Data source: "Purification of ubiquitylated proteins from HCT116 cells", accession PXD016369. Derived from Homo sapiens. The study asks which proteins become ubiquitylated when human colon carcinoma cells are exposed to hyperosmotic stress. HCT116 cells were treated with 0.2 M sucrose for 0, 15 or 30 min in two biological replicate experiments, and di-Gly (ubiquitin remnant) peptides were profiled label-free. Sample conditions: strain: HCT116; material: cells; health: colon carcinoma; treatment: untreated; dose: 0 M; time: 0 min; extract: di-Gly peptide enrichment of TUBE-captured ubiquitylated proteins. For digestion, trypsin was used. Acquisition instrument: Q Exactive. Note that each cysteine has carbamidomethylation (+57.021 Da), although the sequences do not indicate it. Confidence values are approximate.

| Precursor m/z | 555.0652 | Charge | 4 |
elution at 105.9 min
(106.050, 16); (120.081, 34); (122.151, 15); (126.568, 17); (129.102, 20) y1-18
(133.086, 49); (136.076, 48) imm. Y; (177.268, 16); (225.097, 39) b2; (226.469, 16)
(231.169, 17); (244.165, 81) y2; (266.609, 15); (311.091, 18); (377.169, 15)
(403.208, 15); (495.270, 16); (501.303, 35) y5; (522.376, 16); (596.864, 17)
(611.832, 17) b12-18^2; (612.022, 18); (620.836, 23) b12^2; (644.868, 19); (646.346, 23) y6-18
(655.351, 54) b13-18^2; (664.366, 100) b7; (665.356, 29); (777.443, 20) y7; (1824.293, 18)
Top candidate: SHGVLGLYRGLSSLLYGSIPK [0.90]
Elemental formula: C102H165N27O28; Calculated monoisotopic mass: 2216.2317 Da; Precursor mass error: -0.0 ppm; Bond coverage: 6 of 20; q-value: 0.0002; Source protein: Tricarboxylate transport protein, mitochondrial (SLC25A1, P53007); Species: Homo sapiens; Precursor neutral mass: 2216.232 Da; Stretches of unproven order: S1-H2, G3-L7, Y8-S12, S13-L14, L15-Y16, G17-I19, P20-K21